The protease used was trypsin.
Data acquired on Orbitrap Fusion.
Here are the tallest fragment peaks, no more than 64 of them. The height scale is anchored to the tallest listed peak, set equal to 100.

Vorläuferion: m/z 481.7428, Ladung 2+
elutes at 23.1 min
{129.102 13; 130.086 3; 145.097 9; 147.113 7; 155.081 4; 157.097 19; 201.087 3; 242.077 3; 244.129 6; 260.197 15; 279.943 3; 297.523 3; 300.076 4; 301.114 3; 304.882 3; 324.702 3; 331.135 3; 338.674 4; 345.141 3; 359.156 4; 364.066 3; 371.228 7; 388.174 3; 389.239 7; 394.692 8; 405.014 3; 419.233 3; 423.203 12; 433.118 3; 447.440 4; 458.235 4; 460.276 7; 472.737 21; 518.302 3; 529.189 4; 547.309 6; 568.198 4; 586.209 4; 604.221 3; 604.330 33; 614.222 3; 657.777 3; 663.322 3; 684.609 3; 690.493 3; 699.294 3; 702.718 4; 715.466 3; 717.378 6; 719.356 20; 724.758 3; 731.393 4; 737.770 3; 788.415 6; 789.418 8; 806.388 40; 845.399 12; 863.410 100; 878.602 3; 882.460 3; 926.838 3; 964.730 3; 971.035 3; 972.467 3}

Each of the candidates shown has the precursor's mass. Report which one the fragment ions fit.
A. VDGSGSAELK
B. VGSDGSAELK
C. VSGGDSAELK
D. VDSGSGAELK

Option: B; peptide: VGSDGSAELK.

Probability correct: 99%
Annotation: 129.102: a_2, 130.086: y_1-NH3, 147.113: y_1, 157.097: b_2, 201.087: AE internal, 244.129: b_3, 260.197: y_2, 345.141: GSAE internal, 359.156: b_4, 371.228: y_3-H2O, 389.239: y_3, 394.692: y_8-H2O(2+), 423.203: y_9-H2O(2+), 460.276: y_4, 472.737: precursor-H2O(2+), 547.309: y_5, 604.330: y_6, 719.356: y_7, 806.388: y_8, 845.399: y_9-H2O, 863.410: y_9